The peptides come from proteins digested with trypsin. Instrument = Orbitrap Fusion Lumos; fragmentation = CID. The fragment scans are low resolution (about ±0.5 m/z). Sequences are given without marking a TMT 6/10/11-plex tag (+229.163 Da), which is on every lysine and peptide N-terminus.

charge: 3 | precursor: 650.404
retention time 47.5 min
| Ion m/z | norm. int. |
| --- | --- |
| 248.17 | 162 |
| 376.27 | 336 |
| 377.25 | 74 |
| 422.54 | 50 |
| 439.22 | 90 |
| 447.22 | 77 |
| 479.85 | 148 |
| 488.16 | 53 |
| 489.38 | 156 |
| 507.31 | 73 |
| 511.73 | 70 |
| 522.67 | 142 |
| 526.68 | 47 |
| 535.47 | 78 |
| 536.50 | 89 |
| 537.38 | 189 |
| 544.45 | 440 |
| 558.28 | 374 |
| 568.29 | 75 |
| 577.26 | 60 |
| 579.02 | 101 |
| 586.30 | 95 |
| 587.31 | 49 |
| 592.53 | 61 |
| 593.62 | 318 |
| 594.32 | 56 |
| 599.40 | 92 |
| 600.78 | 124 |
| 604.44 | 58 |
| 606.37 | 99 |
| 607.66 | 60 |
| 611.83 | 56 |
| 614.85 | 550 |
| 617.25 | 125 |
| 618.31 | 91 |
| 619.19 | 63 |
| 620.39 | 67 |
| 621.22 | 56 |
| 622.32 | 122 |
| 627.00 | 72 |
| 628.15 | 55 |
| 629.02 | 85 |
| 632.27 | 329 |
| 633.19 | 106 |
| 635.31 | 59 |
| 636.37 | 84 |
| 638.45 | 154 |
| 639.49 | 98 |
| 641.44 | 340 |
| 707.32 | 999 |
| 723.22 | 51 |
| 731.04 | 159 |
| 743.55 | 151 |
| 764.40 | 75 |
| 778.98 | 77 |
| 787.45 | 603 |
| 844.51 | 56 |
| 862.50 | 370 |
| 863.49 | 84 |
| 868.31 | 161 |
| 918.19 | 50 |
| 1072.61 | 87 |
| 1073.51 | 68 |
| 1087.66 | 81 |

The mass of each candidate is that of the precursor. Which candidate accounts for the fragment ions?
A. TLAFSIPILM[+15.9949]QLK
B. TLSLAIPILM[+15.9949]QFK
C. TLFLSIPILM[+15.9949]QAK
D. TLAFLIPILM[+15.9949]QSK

A
The b and y ions that match come to 10 for A, 2 for B, 2 for C and 1 for D.

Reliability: 99%
Assignments:
b12++: 787.45
y7++: 544.45
b6: 862.50
y1: 376.27
b9++: 593.62
b11++: 731.04
y2: 489.38
y3: 617.25
y8++: 600.78
y3-H2O: 599.40
y5++: 439.22
b8: 1072.61
b6 M+1: 863.49
y7: 1087.66
y4: 764.40
y1 M+1: 377.25
b8 M+1: 1073.51
b6-H2O: 844.51